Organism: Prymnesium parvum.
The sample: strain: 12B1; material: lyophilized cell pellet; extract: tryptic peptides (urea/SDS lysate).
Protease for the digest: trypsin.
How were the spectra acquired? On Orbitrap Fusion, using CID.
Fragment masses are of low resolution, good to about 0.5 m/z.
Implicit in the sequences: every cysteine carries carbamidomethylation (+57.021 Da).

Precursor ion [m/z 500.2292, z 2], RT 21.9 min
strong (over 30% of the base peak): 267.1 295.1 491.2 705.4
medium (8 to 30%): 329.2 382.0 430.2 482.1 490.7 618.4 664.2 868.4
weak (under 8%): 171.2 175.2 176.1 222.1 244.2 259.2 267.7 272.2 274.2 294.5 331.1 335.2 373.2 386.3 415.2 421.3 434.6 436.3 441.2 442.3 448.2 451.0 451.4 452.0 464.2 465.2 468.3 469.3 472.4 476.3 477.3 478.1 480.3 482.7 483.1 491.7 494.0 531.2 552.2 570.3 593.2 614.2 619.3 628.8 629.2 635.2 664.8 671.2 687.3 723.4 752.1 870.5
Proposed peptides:
#1 MYSSTTGPR | near certain, 99%
Formula: C41H66N12O15S
Matched intensity: 68%
Backbone bonds with an ion: 7 of 8
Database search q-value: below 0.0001
From protein: Ubiquitin-like modifier-activating enzyme 5 (AB1Y20_004122, A0AB34J9L0)
Protein's organism: Prymnesium parvum
Identified fragments: y2 +PR at 272.2 | y3 +G at 329.2 | y4 +T at 430.2 | y5 +T at 531.2 | y6 +S at 618.4 | y7 +S at 705.4 | y8 +Y at 868.4 | b2 +MY at 295.1 | b3 +S at 382.0 | b6 +STT at 671.2 | y7-H2O at 687.3 | b5-H2O at 552.2 | a2 at 267.1 | a4 at 441.2 | prec-H2O++ at 491.2 | y6 13C at 619.3